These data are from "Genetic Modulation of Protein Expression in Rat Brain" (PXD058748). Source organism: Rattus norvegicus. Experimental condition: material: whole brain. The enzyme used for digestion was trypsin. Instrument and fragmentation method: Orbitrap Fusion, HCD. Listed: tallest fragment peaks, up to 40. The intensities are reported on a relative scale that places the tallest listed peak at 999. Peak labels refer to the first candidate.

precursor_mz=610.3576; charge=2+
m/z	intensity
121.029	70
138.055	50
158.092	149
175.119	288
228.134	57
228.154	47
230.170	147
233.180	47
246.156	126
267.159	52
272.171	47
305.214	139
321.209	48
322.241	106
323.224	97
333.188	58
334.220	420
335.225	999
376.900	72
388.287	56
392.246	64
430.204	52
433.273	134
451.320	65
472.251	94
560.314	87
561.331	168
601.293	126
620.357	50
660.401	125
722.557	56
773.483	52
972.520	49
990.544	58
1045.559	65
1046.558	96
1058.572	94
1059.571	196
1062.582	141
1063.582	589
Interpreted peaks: y1-NH3 = 158.092; y1 = 175.119; cleaved tag = 305.214; y3 = 333.188; y4-NH3 = 430.204; b1 = 433.273; y5 = 560.314; b2 = 561.331; b3 = 660.401; b4 = 773.483
Call: (tmtpro)-QQVLNTGR
Confidence: near certain
Modified residues: a TMTpro tag on the N-terminus
Theoretical neutral mass: 1218.7005 Da
Precursor error: +0.1 ppm
Explained intensity: 23%
Protein: Teneurin transmembrane protein 4 (Tenm4, A0ABK0LJN5)
Location: 2821-2828
Protein's organism: Rattus norvegicus
Observed mass: 1218.701 Da
Order not fixed by the main ion series: T6-G7